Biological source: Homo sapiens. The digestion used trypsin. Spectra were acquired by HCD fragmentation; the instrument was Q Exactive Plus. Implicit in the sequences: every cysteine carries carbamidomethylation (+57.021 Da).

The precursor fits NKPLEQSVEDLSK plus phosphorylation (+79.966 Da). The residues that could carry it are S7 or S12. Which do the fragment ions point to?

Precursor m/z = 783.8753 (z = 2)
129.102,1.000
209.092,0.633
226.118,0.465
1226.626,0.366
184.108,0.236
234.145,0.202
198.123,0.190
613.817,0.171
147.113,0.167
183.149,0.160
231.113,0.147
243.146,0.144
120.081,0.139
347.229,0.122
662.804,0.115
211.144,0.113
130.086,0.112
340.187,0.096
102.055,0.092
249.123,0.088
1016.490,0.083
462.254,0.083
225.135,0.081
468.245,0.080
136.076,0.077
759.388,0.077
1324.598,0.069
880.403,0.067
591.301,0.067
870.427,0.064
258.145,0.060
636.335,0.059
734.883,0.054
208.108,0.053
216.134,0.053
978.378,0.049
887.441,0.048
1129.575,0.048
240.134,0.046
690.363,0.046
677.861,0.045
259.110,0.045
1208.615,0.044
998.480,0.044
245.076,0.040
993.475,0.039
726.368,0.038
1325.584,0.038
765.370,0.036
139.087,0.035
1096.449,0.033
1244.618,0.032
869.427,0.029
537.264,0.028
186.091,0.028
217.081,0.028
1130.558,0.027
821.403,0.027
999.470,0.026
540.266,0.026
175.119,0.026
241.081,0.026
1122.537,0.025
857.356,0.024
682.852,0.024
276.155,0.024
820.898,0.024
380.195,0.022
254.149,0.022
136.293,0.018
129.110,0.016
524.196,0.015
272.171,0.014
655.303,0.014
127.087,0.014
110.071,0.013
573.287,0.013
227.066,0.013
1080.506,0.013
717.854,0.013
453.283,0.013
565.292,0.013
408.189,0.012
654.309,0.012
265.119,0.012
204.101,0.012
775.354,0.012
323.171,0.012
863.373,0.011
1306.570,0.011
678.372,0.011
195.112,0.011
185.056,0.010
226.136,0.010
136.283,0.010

The site is S7, and the peptide is written NKPLEQS[Phospho]VEDLSK. With the modification on S7 there is a fit to y2 at 234.145, y3 at 347.229 and y4 at 462.254; with it on S12 there is not.

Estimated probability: 0.99
Interpreted peaks: 147.11 is y1 +K, 234.15 is y2 +S, 347.23 is y3 +L, 462.25 is y4 +D, 591.30 is y5 +E, 690.36 is y6 +V, 857.36 is y7 +S[Phospho], 1324.60 is y11, 662.80 is y11 2+, 243.15 is b2 +NK, 453.28 is b4 +PL, 129.10 is y1-H2O, 130.09 is y1-NH3, 216.13 is y2-H2O, 573.29 is y5-H2O, 759.39 is y7-H3PO4, 380.20 is y7-H3PO4 2+, 887.44 is y8-H3PO4, 1016.49 is y9-H3PO4, 1096.45 is y9-H2O, 1129.58 is y10-H3PO4, 1226.63 is y11-H3PO4, 1306.57 is y11-H2O, 613.82 is y11-H3PO4 2+, 677.86 is y12-H3PO4 2+, 717.85 is y12-H2O 2+, 225.14 is b2-H2O, 226.12 is b2-NH3, 323.17 is b3-NH3, 565.29 is b5-NH3, 1122.54 is b10-H3PO4, 734.88 is precursor-H3PO4 2+, 775.35 is precursor-NH3 2+, 340.19 is int PLE, 468.25 is int PLEQ, 102.06 is imm(E)